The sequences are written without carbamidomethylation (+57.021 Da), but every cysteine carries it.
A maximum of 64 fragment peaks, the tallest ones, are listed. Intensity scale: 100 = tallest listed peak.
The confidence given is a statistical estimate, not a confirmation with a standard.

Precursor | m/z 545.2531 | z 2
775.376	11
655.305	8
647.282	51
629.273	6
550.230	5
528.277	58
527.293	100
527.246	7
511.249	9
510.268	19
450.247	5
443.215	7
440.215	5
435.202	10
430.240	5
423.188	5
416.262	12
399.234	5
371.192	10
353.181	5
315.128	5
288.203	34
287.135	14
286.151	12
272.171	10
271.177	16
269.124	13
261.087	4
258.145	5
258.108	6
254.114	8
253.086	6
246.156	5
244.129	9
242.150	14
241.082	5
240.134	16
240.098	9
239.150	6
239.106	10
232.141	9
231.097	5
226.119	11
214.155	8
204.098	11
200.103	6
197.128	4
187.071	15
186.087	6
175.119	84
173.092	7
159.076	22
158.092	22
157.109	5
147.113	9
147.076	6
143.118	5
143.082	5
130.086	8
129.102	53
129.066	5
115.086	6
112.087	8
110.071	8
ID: DAQKPDCQK [almost certain, 99%]
Chemical formula: C43H72N14O17S; Theoretical neutral mass: 1088.4921 Da; Mass error: -0.4 ppm; Share of listed intensity explained: 26%; Bond coverage: 6 of 8; From protein: Isoaspartyl peptidase/L-asparaginase (ASRGL1, Q32LE5); Taxon: Bos taurus; Neutral mass: 1088.492 Da; Order taken from the database: D1-A2, C7-Q8
Marked peaks: 129.102 (y1-H2O+); 130.086 (y1-NH3+); 147.113 (y1+); 159.076 (a2+); 187.071 (b2+); 258.145 (y2-NH3+); 287.135 (a3+); 315.128 (b3+); 435.202 (y3+); 443.215 (y7-H2O++); 550.230 (y4+); 629.273 (y5-H2O+); 647.282 (y5+); 655.305 (b6+); 775.376 (y6+)

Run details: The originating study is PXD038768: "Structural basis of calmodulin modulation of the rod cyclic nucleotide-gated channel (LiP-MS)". Organism of origin: Bos taurus. The sample: material: rod outer segment membranes. Digestion was done with trypsin. Peptides were fragmented with HCD and the spectra were recorded on Orbitrap Exploris 480.